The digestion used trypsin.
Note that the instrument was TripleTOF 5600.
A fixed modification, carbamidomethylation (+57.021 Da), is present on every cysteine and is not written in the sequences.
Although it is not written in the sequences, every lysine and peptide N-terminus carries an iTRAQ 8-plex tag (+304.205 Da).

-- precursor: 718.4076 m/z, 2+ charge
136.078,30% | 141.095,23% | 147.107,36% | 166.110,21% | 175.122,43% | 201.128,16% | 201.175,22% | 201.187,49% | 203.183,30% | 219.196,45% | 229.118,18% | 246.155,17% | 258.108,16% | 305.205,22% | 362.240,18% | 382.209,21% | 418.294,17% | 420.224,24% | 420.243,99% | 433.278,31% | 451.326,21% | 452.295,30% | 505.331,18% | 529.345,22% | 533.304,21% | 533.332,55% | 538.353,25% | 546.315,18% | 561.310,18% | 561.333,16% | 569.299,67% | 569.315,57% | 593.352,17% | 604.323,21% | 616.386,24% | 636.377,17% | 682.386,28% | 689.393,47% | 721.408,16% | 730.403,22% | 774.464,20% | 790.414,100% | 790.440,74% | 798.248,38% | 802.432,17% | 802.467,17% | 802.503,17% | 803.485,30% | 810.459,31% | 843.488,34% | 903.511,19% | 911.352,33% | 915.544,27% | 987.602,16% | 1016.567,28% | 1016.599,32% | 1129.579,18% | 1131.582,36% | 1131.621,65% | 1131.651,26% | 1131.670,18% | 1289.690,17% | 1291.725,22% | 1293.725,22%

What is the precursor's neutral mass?
(m/z − 1.00728) × 2 = 1434.801 Da.

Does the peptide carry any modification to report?
Yes, the following: oxidation on M5.

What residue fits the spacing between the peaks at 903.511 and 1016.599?
Observed 113.088, residue mass 113.084, matched to leucine or isoleucine (L/I).

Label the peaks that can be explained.
y1 (175.122); y6 (790.414); y7 (903.511); y8 (1016.599); b1 (420.243); b2 (533.332); b4 (774.464); b6-H2O (1016.567); a2 (505.331)

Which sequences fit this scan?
{"DLIQM(ox)LVQR": "fairly high, 90%"}